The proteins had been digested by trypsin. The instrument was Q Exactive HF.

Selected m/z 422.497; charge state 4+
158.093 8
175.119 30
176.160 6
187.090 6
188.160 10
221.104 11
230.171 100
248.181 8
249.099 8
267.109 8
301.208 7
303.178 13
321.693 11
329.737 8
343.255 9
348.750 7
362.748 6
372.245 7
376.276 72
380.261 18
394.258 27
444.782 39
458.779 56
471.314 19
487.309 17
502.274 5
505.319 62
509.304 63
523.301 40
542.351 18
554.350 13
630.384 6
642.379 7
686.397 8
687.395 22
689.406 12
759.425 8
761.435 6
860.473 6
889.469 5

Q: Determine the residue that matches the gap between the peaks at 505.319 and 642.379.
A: Gap 137.060: histidine (H), residue mass 137.059.

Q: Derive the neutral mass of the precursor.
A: Computed: 1685.959 Da. Method: (m/z − 1.00728) × 4.

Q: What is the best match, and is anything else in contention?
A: (tmt)-AK(tmt)EEEHEK(tmt) [near certain]

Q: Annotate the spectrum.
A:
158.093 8 n/a
175.119 30 n/a
176.160 6 n/a
187.090 6 n/a
188.160 10 n/a
221.104 11 n/a
230.171 100 cleaved tag
248.181 8 n/a
249.099 8 n/a
267.109 8 n/a
301.208 7 b1+
303.178 13 n/a
321.693 11 y3++
329.737 8 b2++
343.255 9 n/a
348.750 7 n/a
362.748 6 n/a
372.245 7 n/a
376.276 72 y1+
380.261 18 n/a
394.258 27 b3++
444.782 39 n/a
458.779 56 b4++
471.314 19 n/a
487.309 17 y2-H2O+
502.274 5 n/a
505.319 62 y2+
509.304 63 n/a
523.301 40 b5++
542.351 18 n/a
554.350 13 n/a
630.384 6 n/a
642.379 7 y3+
686.397 8 n/a
687.395 22 n/a
689.406 12 n/a
759.425 8 n/a
761.435 6 n/a
860.473 6 n/a
889.469 5 n/a